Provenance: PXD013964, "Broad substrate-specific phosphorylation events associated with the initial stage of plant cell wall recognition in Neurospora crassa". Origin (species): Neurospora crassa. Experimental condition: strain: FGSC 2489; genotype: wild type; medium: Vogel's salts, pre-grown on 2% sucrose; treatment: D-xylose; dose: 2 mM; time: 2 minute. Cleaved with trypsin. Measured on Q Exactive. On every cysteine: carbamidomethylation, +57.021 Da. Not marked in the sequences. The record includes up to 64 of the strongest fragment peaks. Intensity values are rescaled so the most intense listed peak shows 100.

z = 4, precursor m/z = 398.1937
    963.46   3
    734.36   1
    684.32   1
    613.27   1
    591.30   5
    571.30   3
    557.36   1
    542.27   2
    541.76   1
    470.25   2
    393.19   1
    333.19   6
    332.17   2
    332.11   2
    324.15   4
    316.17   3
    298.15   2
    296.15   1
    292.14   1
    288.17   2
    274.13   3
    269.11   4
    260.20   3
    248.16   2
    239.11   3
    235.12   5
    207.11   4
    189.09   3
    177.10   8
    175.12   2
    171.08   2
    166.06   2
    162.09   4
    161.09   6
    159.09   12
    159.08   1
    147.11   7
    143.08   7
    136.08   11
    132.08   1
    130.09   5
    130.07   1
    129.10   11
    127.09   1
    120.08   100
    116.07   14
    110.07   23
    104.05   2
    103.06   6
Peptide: FSTGPHTQYTHWK (confidence 99%)
PTMs: none | Chemical formula: C74H100N20O20 | Calculated monoisotopic mass: 1588.7423 Da | Intensity explained: 73% | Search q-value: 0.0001 | From protein: Protein arginine N-methyltransferase 1 (prm-1, Q7SD47) | Organism: Neurospora crassa | Precursor neutral mass: 1588.746 Da | Residues whose order the peaks leave open: F1-H6, T7-Q8
Peak annotations: immonium H 110.07, immonium F 120.08, y1-H2O 129.10, y1-NH3 130.09, immonium Y 136.08, y1 147.11, immonium W 159.09, internal ST-CO 161.09, internal ST-H2O 171.08, internal ST 189.09, a2 207.11, internal PH 235.12, internal HT 239.11, internal GPH 292.14, internal HW-CO 296.15, y2-NH3 316.17, internal HW 324.15, y2 333.19, internal TGPH 393.19, y3 470.25, y8-H2O^2 541.76, y4 571.30, y5 734.36, y7 963.46